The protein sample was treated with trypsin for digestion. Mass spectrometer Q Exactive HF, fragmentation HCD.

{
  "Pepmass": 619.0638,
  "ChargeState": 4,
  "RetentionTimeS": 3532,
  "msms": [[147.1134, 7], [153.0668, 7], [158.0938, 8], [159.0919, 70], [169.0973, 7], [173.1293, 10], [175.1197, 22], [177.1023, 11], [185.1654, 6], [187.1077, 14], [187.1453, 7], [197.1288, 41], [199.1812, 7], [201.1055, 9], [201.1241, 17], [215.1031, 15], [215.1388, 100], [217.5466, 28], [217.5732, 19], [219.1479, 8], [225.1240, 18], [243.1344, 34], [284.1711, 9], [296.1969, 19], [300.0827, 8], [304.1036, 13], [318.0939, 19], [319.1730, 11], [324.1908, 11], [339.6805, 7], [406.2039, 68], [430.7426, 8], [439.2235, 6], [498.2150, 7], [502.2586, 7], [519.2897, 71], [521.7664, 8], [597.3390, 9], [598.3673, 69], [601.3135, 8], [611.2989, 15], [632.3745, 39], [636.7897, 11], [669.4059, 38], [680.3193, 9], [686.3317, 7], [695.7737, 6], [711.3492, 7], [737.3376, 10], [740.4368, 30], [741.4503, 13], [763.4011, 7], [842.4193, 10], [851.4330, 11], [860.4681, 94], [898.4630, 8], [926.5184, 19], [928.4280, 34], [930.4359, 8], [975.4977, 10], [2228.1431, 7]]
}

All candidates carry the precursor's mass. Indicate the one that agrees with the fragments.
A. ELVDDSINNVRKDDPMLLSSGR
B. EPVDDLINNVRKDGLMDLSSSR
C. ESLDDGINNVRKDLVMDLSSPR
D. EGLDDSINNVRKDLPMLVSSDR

A, that is, ELVDDSINNVRKDDPMLLSSGR. Compare the matched b and y ions: 12 for A, 1 for B, 1 for C and 1 for D.

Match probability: 99%
Peak labels:
y1-NH3: 158.0938
int SI-CO: 173.1293
y1: 175.1197
int VD-CO: 187.1077
int SI: 201.1241
int VD: 215.1031
a2: 215.1388
b2-H2O: 225.1240
b2: 243.1344
int DDS-H2O: 300.0827
int DDS: 318.0939
y3: 319.1730
b3-H2O: 324.1908
y4: 406.2039
y8++: 430.7426
b4-H2O: 439.2235
y5-NH3: 502.2586
y5: 519.2897
y6: 632.3745
y19+++: 711.3492
y7: 763.4011
y15++: 851.4330
y8: 860.4681
y9: 975.4977